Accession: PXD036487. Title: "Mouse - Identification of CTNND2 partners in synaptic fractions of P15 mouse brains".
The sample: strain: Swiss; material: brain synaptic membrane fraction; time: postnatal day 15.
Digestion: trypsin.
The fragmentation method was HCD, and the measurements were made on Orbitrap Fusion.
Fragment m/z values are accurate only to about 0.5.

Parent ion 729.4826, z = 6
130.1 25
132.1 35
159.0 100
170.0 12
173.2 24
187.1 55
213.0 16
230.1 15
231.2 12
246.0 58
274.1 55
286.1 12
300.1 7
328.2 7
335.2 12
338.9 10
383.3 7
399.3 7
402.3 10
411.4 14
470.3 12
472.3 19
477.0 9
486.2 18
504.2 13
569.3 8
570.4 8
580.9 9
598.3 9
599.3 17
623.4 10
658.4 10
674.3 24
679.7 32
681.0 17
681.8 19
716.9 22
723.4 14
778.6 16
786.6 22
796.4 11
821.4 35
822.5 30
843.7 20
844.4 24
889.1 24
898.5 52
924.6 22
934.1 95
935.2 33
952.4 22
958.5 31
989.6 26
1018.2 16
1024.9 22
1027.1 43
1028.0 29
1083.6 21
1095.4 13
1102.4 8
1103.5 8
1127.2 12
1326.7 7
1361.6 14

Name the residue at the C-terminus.
Lysine, symbol K.

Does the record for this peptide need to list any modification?
No, none to report.

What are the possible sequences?
SWETLPFGHTHFDYSGDAASIWASGGHMDQMMFSDHSTK
Match probability: 99%

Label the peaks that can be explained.
W immonium 159.0
a2+ 246.0
b2+ 274.1
y16++ 898.5
y18++ or y28+++ 1027.1
y7+ 821.4
b17++ 989.6
y1-NH3+ 130.1
b24+++ 889.1
y6+ 674.3
y8+ 952.4
b18++ 1024.9
y9+ or y19++ 1083.6
y4+ 472.3
b4-H2O+ 486.2
b5-H2O+ 599.3
b13++ 778.6
y2-H2O+ 230.1
y7++ 411.4
b4+ 504.2
y3+ 335.2
y20++ 1127.2
y8++ 477.0
y5-H2O+ 569.3
y11+ 1326.7

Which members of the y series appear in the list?
y3, y4, y6, y7, y8, y11, y16 and y20.

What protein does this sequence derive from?
Rap guanine nucleotide exchange factor 2 (Rapgef2, Q8CHG7), residues 1267 to 1305.

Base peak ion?
The signal at m/z 159.0 is annotated W immonium: the immonium ion of tryptophan.

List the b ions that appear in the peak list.
b2, b4, b13, b17, b18 and b24.